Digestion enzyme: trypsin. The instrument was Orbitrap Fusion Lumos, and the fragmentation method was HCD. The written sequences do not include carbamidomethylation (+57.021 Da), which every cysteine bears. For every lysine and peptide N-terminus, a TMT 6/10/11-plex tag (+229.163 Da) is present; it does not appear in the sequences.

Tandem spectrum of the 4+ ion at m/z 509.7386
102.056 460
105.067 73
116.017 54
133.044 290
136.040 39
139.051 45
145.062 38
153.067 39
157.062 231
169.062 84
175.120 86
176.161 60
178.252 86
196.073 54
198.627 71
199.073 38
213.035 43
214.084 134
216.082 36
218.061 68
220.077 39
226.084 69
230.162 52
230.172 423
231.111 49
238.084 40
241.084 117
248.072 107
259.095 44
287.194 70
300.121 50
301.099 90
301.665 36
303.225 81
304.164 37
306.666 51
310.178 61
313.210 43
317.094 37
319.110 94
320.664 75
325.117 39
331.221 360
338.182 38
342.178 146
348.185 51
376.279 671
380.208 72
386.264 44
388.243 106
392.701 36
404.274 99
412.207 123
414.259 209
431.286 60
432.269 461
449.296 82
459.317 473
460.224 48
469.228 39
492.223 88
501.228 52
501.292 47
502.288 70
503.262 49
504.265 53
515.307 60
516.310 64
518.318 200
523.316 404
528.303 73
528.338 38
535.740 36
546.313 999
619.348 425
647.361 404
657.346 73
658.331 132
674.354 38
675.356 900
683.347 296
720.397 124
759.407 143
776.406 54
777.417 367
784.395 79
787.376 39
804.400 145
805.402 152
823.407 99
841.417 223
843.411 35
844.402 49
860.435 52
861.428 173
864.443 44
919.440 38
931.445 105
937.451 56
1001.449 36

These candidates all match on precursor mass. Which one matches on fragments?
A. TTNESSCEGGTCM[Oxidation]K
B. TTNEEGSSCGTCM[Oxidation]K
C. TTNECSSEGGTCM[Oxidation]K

Answer: B

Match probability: 0.99
Peak annotations: immonium E = 102.056, immonium C(cam) = 133.044, int GS = 145.062, int CG = 218.061, int SC-CO = 220.077, cleaved tag = 230.172, int EE-H2O = 241.084, int SC = 248.072, int EE = 259.095, int CGT-H2O = 301.099, a1 = 303.225, y3-CH4SO(2+) = 310.178, int CGT = 319.110, b1 = 331.221, y3(2+) = 342.178, y1 = 376.279, y4(2+) = 392.701, a2 = 404.274, y5-H2O(2+) = 412.207, b2-H2O = 414.259, b2 = 432.269, y2-CH4SO = 459.317, y6-CH4SO(2+) = 469.228, y6-H2O(2+) = 492.223, y6(2+) = 501.228, a3 = 518.318, y2 = 523.316, b3-H2O = 528.303, y7-H2O(2+) = 535.740, b3 = 546.313, y3-CH4SO = 619.348, a4 = 647.361, b4-H2O = 657.346, b4-NH3 = 658.331, b4 = 675.356, y3 = 683.347, y4-CH4SO = 720.397, a5 = 776.406, y5-CH4SO = 777.417, y4 = 784.395, b5-NH3 = 787.376, b5 = 804.400, y5-H2O = 823.407, y5 = 841.417, b6-H2O = 843.411, b6-NH3 = 844.402, b6 = 861.428, y6-CH4SO = 937.451, y6 = 1001.449